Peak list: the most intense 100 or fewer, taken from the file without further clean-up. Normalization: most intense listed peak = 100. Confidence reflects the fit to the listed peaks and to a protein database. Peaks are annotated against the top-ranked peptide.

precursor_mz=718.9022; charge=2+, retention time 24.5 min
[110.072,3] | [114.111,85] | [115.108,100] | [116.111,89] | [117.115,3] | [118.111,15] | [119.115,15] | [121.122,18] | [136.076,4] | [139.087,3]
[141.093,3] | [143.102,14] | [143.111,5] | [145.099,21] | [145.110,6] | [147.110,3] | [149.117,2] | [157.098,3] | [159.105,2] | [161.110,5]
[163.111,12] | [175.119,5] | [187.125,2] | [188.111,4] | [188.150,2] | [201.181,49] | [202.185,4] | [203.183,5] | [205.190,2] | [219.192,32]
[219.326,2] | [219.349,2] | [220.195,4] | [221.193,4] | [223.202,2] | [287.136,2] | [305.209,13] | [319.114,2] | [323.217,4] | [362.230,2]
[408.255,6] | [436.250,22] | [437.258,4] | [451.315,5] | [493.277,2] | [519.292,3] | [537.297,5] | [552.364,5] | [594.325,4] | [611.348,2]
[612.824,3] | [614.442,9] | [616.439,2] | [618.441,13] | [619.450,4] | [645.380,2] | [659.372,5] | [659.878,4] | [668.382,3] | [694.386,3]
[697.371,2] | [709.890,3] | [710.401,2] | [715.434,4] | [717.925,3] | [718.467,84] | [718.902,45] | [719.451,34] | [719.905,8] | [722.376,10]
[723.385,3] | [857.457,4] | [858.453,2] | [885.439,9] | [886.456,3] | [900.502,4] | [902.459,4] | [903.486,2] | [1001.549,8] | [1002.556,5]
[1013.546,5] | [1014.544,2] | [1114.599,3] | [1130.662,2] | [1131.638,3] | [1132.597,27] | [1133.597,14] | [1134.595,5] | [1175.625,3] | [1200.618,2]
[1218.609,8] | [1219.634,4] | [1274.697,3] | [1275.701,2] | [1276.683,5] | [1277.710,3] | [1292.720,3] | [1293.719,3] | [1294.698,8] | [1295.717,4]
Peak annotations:
552.36 → y2
715.43 → y3
900.50 → y5
1001.55 → y6
436.25 → b1
537.30 → b2
594.33 → b3
722.38 → b4
885.44 → b5
659.37 → b6^2+
519.29 → b2-H2O
408.26 → a1
694.39 → a4
709.89 → precursor-H2O^2+
718.90 → precursor^2+
136.08 → Imm-Y
305.21 → intact tag
114.11 → reporter
115.11 → reporter
116.11 → reporter
117.12 → reporter
118.11 → reporter
119.12 → reporter
121.12 → reporter
437.26 → b1 13C
659.88 → b6^2+ 13C
723.39 → b4 13C
1002.56 → y6 13C
Match: [+304.2054]-MTGQYK[+304.2054]T
Confidence in the match: 99%
Not ruled out: -
PTMs: an iTRAQ 8-plex tag on the N-terminus and an iTRAQ 8-plex tag on K6
Formula: C49[13C]14H105N15[15N]2O18S
Mass error: -3.9 ppm
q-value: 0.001
Source protein: 40S ribosomal protein S21 (C7M84_008615, A0A3R7SSF0)
Observed mass: 1435.790 Da
Peptide ends: one end was not made by the enzyme

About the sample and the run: The sample was sourced from Penaeus vannamei. The sample: material: hepatopancreas; treatment: white spot syndrome virus infection; time: 12 h post infection. Protein digestion was performed with trypsin. MS instrument: Q Exactive HF.